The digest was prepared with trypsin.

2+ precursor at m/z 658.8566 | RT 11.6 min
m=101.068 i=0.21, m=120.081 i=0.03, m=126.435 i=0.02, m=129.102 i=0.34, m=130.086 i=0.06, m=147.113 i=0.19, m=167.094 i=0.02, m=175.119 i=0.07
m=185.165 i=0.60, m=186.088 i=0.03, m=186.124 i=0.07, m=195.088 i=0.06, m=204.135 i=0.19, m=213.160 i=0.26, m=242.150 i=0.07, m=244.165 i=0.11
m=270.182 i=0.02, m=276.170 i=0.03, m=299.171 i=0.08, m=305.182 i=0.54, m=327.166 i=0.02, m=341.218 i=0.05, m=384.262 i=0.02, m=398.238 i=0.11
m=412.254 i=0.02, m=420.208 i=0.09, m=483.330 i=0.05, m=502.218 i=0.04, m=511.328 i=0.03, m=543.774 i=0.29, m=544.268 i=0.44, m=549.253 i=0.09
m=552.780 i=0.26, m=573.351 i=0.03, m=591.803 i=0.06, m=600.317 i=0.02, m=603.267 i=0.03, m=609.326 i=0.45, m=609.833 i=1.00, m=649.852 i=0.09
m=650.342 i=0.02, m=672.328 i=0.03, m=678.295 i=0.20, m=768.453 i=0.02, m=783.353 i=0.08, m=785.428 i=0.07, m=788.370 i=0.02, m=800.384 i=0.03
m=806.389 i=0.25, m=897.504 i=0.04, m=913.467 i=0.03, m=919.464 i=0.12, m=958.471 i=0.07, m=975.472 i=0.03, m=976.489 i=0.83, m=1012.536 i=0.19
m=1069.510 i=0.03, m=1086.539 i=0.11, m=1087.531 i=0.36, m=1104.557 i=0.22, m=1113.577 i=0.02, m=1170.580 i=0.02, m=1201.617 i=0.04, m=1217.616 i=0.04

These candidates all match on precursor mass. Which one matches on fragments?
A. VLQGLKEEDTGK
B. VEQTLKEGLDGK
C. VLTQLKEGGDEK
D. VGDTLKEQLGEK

A - VLQGLKEEDTGK.

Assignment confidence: confident
Fragment annotation:
* 147.113 = y1
* 204.135 = y2
* 305.182 = y3
* 420.208 = y4
* 549.253 = y5
* 678.295 = y6
* 806.389 = y7
* 919.464 = y8
* 976.489 = y9
* 1104.557 = y10
* 552.780 = y10(2+)
* 609.326 = y11(2+)
* 213.160 = b2
* 341.218 = b3
* 398.238 = b4
* 511.328 = b5
* 768.453 = b7
* 897.504 = b8
* 1012.536 = b9
* 1113.577 = b10
* 129.102 = y1-H2O
* 130.086 = y1-NH3
* 186.124 = y2-H2O
* 788.370 = y7-H2O
* 958.471 = y9-H2O
* 1086.539 = y10-H2O
* 1087.531 = y10-NH3
* 543.774 = y10-H2O(2+)
* 544.268 = y10-NH3(2+)
* 600.317 = y11-H2O(2+)
* 185.165 = a2
* 483.330 = a5
* 649.852 = precursor-H2O(2+)
* 650.342 = precursor-NH3(2+)
* 186.088 = internal-QG
* 242.150 = internal-LQ
* 299.171 = internal-LQG
* 412.254 = internal-LQGL
* 502.218 = internal-KEED